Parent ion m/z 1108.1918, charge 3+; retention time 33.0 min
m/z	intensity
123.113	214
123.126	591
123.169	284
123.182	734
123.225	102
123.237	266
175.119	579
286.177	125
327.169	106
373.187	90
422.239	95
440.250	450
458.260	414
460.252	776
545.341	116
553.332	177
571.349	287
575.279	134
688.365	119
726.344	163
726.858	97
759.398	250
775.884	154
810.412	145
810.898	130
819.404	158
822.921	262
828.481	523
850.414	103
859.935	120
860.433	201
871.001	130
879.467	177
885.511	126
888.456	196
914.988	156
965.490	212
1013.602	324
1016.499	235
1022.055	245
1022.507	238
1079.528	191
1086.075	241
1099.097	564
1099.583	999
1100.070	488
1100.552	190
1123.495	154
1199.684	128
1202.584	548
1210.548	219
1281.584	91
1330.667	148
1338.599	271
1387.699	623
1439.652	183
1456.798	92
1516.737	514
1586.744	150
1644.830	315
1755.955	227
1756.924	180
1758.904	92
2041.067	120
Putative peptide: IAEAEHEKGNPFQVSVFTGASTGDSCDGILSR
Confidence: high
Monoisotopic mass: 3321.5572 Da
Mass error: -1.1 ppm
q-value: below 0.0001
Precursor neutral mass: 3321.554 Da
Fragment ions: 175.119 y1 | 286.177 a3 | 373.187 y7-H2O^2 | 545.341 y5 | 726.344 b13^2 | 775.884 b14^2 | 810.898 b15-NH3^2 | 819.404 b15^2 | 850.414 y8 | 859.935 b16-H2O^2 | 860.433 b16-NH3^2 | 1079.528 b10 | 1100.552 b21^2 | 1123.495 y11 | 1210.548 y12 | 1281.584 y13 | 1338.599 y14 | 1439.652 y15
Apparently also in the isolation window: TALTAIKEGKWQEALDAVDR, charge 2, m/z 1108.09; its peaks: 458.260 b5 | 460.252 y4 | 571.349 b6 | 575.279 y5 | 688.365 y6 | 759.398 y7 | 828.481 b8 | 885.511 b9 | 1013.602 b10 | 1016.499 y9 | 1199.684 b11 | 1202.584 y10 | 1387.699 y12 | 1516.737 y13 | 2041.067 b19

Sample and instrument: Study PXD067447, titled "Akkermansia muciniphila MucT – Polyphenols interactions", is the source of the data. The specimen is from Akkermansia muciniphila ATCC BAA-835. Cell pellets lysed by sonication in Tris buffer, proteins reduced, alkylated and trypsin digested; peptides analysed by nanoLC-MS/MS on an nLC1000 with an Orbitrap Exploris 480. Sample conditions: strain: MucT (ATCC BAA-835); material: cells; medium: basal medium; treatment: vehicle control; time: 21 h. The digesting enzyme was trypsin. Instrument = Orbitrap Exploris 480; fragmentation = HCD.